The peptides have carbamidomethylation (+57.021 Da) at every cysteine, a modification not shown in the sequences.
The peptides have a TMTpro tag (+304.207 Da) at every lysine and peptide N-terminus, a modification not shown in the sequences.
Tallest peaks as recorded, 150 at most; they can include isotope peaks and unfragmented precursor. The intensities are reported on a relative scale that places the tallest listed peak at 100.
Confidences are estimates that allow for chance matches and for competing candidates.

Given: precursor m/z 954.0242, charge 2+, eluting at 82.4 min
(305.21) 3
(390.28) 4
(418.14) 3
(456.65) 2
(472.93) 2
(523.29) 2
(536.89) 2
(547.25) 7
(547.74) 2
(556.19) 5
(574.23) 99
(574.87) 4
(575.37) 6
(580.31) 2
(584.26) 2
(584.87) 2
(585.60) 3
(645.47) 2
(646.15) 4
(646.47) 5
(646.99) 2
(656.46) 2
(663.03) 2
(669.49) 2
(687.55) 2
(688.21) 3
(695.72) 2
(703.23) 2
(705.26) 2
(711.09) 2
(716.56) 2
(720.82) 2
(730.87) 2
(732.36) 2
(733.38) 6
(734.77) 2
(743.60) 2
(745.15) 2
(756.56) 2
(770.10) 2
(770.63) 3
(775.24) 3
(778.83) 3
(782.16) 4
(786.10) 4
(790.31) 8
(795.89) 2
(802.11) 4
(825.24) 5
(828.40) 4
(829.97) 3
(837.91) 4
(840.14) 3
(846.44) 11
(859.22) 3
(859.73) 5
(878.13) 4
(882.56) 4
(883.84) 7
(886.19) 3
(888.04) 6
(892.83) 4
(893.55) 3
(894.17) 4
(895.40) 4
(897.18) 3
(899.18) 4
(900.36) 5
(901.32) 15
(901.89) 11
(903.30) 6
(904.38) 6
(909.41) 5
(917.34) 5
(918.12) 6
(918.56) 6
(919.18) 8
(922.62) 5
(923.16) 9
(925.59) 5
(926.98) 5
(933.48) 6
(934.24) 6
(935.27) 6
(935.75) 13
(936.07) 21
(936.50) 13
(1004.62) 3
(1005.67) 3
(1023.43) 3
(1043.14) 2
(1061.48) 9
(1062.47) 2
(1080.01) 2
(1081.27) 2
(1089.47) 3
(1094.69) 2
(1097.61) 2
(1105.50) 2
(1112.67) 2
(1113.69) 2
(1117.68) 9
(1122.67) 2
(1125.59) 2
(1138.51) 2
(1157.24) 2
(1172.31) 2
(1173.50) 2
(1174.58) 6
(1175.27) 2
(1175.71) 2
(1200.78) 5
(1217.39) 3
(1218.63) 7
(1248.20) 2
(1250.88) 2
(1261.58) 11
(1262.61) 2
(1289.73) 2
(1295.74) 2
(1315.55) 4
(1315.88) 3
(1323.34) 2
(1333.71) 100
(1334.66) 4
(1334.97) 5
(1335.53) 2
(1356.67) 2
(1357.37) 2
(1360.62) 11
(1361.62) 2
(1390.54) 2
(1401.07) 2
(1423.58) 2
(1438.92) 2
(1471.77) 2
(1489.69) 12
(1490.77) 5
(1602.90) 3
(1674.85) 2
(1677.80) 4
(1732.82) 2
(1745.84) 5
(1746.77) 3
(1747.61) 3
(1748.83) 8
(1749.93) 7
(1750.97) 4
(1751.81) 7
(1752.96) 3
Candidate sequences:
1. IEVSLSAITDPSTGGR (very strong)
Calculated mass: 1906.0332 Da
Precursor mass error: +0.3 ppm
Share of listed intensity explained: 42%
Bond coverage: 10 of 15
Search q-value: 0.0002
Residues whose order the peaks leave open: P11-R16
Labelled peaks:
- b2, 547.25
- y6-H2O, 556.19
- y6, 574.23
- b3, 646.47
- b4, 733.38
- y8, 790.31
- b5-H2O, 828.40
- b5, 846.44
- b6, 933.48
- b7, 1004.62
- b7 M+1, 1005.67
- y11, 1061.48
- y11 M+1, 1062.47
- b8, 1117.68
- y12, 1174.58
- b9, 1218.63
- y13, 1261.58
- y13 M+1, 1262.61
- b10, 1333.71
- b10 M+1, 1334.66
- y14, 1360.62
- y14 M+1, 1361.62
- y15-H2O, 1471.77
- y15, 1489.69
- y15 M+1, 1490.77

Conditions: The sample analysed here came from Streptomyces formicae. Sample conditions: material: whole-cell biomass; medium: SFM agar; time: 5 days growth. Protein cleavage by trypsin. Instrument used: Orbitrap Eclipse. Fragmentation used: CID. Low-resolution MS/MS; allow 0.5 m/z on fragment masses.